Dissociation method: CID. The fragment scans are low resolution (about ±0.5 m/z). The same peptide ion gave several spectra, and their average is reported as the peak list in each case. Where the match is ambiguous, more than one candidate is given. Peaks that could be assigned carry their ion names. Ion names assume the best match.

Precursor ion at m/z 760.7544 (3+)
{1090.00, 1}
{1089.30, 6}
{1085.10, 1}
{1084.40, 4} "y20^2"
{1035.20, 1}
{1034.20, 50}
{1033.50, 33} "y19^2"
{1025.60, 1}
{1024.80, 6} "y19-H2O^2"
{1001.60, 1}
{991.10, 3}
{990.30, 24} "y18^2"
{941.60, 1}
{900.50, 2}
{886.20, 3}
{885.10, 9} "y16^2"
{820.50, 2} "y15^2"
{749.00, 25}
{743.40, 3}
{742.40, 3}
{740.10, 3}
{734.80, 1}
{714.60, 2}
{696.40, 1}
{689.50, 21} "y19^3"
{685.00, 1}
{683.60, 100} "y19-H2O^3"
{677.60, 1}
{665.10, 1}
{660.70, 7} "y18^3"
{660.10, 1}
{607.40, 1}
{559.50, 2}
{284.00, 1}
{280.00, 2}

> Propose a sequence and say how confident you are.
LTSPIELVVDVLTGFHPSIDK
Match confidence: 99%
Other possibilities: none

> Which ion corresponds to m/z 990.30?
m/z 990.30 is labelled y18^2, which refers to the last 18 residues (PIELVVDVLTGFHPSIDK), charge 2+.